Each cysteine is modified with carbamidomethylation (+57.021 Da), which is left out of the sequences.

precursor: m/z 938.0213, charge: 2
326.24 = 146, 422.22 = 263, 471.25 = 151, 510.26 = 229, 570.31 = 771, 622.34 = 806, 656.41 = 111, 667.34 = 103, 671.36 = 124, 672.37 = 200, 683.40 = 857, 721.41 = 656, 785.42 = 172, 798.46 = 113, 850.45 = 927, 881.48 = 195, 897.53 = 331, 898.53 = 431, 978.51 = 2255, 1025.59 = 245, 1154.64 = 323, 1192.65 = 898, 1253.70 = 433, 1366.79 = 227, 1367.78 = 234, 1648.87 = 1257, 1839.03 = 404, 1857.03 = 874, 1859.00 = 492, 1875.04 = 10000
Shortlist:
- IIVDELK(+86.04)QEVISTSSK - 90%
Mods: hydroxyisobutyrylation on K7
Precursor mass error: +1.7 ppm
Matched intensity: 85%
Source protein: Small ribosomal subunit protein RACK1 (Rack1, P68040)
Annotated peaks: {"1875.04": "p", "978.51": "y9", "1648.87": "y14", "850.45": "y8", "1192.65": "y10", "683.40": "b6", "622.34": "y6", "570.31": "b5", "721.41": "y7", "1253.70": "b10", "897.53": "b7", "1154.64": "b9", "422.22": "y4", "1025.59": "b8", "1366.79": "b11", "881.48": "y15^2+", "326.24": "b3"}

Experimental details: Sample: Mus musculus. Recorded for this sample: material: kidney. The peptides result from digestion with trypsin. The instrument used was timsTOF Pro. The peak lists were processed by MaxQuant, which moves fragments of known charge to their 1+ m/z.